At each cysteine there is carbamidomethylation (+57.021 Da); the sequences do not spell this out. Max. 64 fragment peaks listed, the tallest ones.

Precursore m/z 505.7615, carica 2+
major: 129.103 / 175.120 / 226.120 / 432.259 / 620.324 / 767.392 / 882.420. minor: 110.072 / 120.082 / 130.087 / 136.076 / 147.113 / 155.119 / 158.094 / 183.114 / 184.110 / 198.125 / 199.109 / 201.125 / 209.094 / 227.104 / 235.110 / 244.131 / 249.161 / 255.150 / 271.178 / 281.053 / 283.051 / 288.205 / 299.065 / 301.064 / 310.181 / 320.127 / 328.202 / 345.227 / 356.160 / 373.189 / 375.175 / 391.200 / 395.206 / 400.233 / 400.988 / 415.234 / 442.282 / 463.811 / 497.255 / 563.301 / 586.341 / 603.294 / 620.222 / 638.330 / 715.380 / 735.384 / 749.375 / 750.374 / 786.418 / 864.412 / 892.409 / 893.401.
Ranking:
#1 KDFGMSGLR (prob. 99%)
Modified residues: none
Molecular formula: C43H71N13O13S
Monoisotopic mass: 1009.5015 Da
Intensity explained: 70%
Bonds covered: 8 of 8
Protein match: 1-aminocyclopropane-1-carboxylate synthase-like protein 1 (ACCS, Q96QU6)
Protein positions: 323-331
Species: Homo sapiens
Observed mass: 1009.508 Da
Order taken from the database: none
Peak assignments: 175.120 -> y1 | 288.205 -> y2 | 345.227 -> y3 | 432.259 -> y4 | 563.301 -> y5 | 620.324 -> y6 | 767.392 -> y7 | 882.420 -> y8 | 244.131 -> b2 | 391.200 -> b3 | 158.094 -> y1-NH3 | 271.178 -> y2-NH3 | 328.202 -> y3-NH3 | 415.234 -> y4-NH3 | 603.294 -> y6-NH3 | 749.375 -> y7-H2O | 864.412 -> y8-H2O | 226.120 -> b2-H2O | 227.104 -> b2-NH3 | 373.189 -> b3-H2O | 320.127 -> int. DFG | 120.082 -> imm(F)

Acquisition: The sample was taken from Homo sapiens. Peptides were fragmented with HCD.